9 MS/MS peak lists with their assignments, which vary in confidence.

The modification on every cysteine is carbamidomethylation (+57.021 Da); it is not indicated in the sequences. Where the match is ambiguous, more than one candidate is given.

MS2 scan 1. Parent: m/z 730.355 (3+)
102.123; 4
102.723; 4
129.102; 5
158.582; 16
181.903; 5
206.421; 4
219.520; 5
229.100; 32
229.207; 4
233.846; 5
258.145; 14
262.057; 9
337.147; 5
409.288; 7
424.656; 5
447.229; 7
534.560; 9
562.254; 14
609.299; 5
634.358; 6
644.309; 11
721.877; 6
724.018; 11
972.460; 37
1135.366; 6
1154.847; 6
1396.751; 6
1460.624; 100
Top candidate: no confident match

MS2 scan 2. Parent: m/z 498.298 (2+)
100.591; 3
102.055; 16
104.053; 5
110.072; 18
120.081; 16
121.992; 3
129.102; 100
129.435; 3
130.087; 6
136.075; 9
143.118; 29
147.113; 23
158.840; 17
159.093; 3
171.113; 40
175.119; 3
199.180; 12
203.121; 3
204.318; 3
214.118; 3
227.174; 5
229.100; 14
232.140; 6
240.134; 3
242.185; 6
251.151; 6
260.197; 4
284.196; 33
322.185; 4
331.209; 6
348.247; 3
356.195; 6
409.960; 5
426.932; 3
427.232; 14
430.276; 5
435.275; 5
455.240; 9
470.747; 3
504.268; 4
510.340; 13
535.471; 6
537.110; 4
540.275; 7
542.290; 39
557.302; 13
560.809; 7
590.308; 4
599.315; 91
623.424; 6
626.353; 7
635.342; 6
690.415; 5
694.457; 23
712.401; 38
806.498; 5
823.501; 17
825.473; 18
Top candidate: AVILGPPGSGK
ID confidence: fairly confident, 85%
Matched intensity: 59% | Residues whose order the peaks leave open: A1-V2, P6-G10
Interpreted peaks: 129.102 = y1-H2O, 599.315 = y7, 171.113 = b2, 542.290 = y6, 712.401 = y8, 284.196 = b3, 143.118 = a2, 147.113 = y1, 825.473 = y9, 427.232 = y5-H2O, 199.180 = int IL-CO, 130.087 = y1-NH3, 227.174 = int IL, 214.118 = y5-H2O(2+)

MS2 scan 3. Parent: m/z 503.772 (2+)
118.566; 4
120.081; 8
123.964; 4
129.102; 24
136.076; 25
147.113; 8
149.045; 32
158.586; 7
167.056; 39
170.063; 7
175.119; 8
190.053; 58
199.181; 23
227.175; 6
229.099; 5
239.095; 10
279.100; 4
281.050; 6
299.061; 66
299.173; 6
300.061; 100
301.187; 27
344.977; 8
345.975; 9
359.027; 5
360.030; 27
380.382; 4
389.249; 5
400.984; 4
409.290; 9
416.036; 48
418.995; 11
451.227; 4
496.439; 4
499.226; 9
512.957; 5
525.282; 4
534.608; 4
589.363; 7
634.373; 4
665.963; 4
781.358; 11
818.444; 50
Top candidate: no peptide assigned

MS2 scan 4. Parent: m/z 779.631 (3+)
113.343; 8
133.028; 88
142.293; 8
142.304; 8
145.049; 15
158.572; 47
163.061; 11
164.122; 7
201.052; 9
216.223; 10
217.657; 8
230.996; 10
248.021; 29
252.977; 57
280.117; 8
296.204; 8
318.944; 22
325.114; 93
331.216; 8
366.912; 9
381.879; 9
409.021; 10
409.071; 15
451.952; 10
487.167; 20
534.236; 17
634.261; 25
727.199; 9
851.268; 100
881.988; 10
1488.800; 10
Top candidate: no reliable match

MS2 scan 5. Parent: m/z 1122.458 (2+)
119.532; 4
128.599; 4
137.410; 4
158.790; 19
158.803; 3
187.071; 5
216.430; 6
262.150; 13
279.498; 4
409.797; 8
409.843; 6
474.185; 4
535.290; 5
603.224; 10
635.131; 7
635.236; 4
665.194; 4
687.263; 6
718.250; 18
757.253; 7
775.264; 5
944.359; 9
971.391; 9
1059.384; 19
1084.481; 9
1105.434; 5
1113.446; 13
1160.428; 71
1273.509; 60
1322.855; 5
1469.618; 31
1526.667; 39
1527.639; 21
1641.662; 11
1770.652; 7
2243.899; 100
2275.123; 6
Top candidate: unknown

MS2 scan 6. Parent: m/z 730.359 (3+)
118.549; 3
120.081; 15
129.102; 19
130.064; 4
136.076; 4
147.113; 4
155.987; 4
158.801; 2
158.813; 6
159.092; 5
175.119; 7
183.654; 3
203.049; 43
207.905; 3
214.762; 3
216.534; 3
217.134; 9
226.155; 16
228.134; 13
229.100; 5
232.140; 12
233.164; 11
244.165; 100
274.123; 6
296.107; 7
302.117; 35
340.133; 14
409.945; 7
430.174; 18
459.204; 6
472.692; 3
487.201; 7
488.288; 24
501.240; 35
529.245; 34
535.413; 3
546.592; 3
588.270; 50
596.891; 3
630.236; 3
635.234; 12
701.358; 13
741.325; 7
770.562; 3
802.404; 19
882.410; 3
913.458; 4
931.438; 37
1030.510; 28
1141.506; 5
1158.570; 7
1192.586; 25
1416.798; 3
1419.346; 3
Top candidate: unknown

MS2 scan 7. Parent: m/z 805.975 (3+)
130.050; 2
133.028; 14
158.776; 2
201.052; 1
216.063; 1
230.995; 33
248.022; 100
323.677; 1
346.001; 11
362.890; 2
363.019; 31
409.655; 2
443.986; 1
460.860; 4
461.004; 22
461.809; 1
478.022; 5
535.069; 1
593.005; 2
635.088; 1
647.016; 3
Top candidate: none found

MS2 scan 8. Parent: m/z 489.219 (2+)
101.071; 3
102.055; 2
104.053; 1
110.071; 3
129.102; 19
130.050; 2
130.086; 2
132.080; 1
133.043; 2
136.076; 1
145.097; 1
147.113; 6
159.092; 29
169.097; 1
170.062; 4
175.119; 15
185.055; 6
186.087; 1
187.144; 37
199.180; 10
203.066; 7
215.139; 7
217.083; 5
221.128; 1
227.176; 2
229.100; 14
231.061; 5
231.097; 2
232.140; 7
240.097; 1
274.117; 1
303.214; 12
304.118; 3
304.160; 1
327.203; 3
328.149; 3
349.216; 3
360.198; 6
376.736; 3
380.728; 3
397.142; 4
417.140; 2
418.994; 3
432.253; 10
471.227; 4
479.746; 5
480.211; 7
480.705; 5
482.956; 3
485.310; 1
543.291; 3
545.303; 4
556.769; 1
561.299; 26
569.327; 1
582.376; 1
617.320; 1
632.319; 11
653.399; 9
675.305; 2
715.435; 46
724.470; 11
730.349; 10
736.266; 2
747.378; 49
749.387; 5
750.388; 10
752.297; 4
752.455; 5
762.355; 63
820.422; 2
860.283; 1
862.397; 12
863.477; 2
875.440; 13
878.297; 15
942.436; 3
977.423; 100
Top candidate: DDWEEKR
ID confidence: fairly confident, 95%
Matched intensity: 28% | Residues whose order the peaks leave open: none
Interpreted peaks: 747.378 = y5, 159.092 = imm(W), 561.299 = y4, 175.119 = y1, 862.397 = y6, 303.214 = y2, 730.349 = y5-NH3, 432.253 = y3, 480.211 = parent-H2O(2+), 203.066 = a2, 480.705 = parent-NH3(2+), 231.061 = b2, 543.291 = y4-H2O, 417.140 = b3, 102.055 = imm(E)

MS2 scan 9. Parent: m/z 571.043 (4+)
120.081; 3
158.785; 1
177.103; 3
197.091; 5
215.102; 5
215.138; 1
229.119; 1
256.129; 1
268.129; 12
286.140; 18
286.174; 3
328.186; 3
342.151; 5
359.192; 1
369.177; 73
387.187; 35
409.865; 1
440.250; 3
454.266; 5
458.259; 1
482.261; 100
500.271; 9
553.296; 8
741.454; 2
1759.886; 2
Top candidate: no peptide assigned

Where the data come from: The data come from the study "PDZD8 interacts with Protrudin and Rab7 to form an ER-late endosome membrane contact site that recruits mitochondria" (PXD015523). Biological source: Homo sapiens. DSP-crosslinked HCT116 lysates; antibody pull-down on protein G magnetic beads, on-column trypsin digestion, C18 StageTips; 50 cm PepMap column, 140 min gradient, Q Exactive Plus, data-dependent top-10 HCD; MaxQuant/Andromeda peak lists. Proteolysis was carried out with trypsin. Acquisition instrument: Q Exactive Plus. These are deconvoluted peaks, so an ion of higher charge, the precursor included, can appear at its 1+ m/z.